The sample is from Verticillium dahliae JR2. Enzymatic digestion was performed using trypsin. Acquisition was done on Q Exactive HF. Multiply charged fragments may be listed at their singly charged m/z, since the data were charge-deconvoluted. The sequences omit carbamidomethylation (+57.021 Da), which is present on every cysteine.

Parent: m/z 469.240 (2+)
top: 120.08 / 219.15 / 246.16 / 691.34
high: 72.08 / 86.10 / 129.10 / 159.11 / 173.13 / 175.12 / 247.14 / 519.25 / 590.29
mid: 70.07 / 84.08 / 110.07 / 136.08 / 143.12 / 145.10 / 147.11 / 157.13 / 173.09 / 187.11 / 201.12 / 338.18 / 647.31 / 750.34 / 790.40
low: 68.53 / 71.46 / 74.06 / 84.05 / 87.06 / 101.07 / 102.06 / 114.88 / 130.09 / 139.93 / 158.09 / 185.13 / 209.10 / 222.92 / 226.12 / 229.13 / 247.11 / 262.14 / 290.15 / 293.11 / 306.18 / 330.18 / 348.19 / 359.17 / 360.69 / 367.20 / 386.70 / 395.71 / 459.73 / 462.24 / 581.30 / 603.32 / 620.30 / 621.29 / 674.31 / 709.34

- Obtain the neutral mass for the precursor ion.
  The neutral mass is 936.465 Da, from (m/z − 1.00728) × 2.

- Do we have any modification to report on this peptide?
  No, nothing to report.

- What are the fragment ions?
  175.12 is y1 +R, 246.16 is y2 +A, 462.24 is y4 +TD, 519.25 is y5 +G, 590.29 is y6 +A, 691.34 is y7 +T, 790.40 is y8 +V, 395.71 is y8 2+, 247.14 is b2 +FV, 348.19 is b3 +T, 158.09 is y1-NH3, 386.70 is y8-H2O 2+, 229.13 is b2-H2O, 330.18 is b3-H2O, 674.31 is b7-H2O, 219.15 is a2, 145.10 is internal-TA-CO, 173.09 is internal-TA, 173.13 is internal-VT-CO, 201.12 is internal-VT, 72.08 is immonium V, 74.06 is immonium T, 120.08 is immonium F

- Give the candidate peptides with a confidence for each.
  FVTAGTDAR, probability 99%

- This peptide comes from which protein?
  Cytochrome c oxidase subunit (VDGE_08926, A0A444S5F6), residues 14 to 22.

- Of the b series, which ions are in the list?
  b2 and b3.

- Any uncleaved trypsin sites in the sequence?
  Count: 0.

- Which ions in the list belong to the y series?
  y1, y2, y4, y5, y6, y7 and y8.